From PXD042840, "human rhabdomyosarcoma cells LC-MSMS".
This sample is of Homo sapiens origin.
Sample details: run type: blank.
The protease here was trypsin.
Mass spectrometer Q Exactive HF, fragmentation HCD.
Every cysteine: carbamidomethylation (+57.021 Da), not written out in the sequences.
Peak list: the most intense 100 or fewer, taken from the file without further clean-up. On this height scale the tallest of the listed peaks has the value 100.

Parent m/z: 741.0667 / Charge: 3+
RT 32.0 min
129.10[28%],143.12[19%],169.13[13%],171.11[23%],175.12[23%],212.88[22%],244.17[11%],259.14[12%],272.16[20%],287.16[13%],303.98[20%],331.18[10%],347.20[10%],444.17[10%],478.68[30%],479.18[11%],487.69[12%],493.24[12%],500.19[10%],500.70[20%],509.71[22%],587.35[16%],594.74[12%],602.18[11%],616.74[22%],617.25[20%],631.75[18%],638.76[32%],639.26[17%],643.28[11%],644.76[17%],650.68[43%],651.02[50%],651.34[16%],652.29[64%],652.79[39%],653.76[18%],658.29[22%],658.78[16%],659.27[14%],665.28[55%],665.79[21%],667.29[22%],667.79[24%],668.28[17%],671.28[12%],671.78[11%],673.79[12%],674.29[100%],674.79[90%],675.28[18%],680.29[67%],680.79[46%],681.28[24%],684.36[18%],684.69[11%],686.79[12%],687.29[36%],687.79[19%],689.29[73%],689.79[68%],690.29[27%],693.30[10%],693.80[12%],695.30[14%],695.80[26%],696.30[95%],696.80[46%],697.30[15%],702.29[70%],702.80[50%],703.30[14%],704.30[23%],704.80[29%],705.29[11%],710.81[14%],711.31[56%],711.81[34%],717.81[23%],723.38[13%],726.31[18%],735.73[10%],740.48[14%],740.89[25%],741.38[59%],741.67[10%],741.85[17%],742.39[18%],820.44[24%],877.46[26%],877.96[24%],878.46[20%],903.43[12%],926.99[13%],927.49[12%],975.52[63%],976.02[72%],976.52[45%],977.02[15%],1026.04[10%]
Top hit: GLTPVAERPAVGELEDSPQKK
Confidence: fairly high, 90%
Runners-up: n/a
Formula: C96H161N27O33
Bond coverage: 5 of 20
From protein: Uncharacterized protein CXorf49 (CXorf49, A8MYA2)
Residues the ladder does not order: G1-L2, A6-D16, S17-K21
Interpreted peaks: 129.10: y1-H2O | 143.12: a2 | 171.11: b2 | 244.17: a3 | 272.16: b3 | 587.35: y5 | 650.68: y18³⁺ | 651.02: y18³⁺+i | 684.36: y6-H2O | 877.46: y16²⁺ | 877.96: y16²⁺+i | 878.46: y16²⁺+2i | 926.99: y17²⁺ | 927.49: y17²⁺+i | 975.52: y18²⁺ | 976.02: y18²⁺+i | 976.52: y18²⁺+2i | 977.02: y18²⁺+3i | 1026.04: y19²⁺